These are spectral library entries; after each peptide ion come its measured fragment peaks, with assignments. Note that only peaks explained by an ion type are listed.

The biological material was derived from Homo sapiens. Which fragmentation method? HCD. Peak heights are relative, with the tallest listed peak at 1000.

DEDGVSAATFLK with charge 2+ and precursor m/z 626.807
120.08 (118) immonium F
129.10 (144) y1-H2O
130.09 (71) y1-NH3
147.11 (139) y1
187.11 (54) internal-VS
217.08 (853) a2
221.13 (52) internal-TF-CO
226.12 (97) internal-GVS-H2O
227.07 (90) b2-H2O
244.13 (108) internal-GVS
245.08 (662) b2
249.12 (48) internal-TF
260.20 (154) y2
272.12 (61) internal-DGV
342.09 (76) b3-H2O
360.10 (164) b3
399.11 (81) b4-H2O
407.26 (156) y3
417.12 (224) b4
508.31 (166) y4
579.35 (152) y5
650.39 (204) y6
719.41 (56) y7-H2O
737.42 (1000) y7
836.49 (78) y8
893.51 (197) y9
1008.53 (240) y10
Confidence: near certain, 99%

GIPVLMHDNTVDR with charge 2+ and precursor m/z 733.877
143.12 (126) a2
169.13 (149) internal-PV-CO
171.11 (35) b2
175.12 (121) y1
197.13 (222) internal-PV
268.17 (86) b3
269.11 (21) internal-MH
310.21 (186) internal-IPV
367.24 (37) b4
428.70 (94) y7^2+
480.32 (34) b5
550.76 (164) y9^2+
578.31 (27) internal-PVLMH
600.30 (44) y10^2+
604.30 (112) y5
648.82 (1000) y11^2+
719.33 (200) y6
856.39 (358) y7
987.44 (288) y8
1100.52 (213) y9
1199.59 (91) y10
1296.64 (144) y11
Confidence: near certain, 99%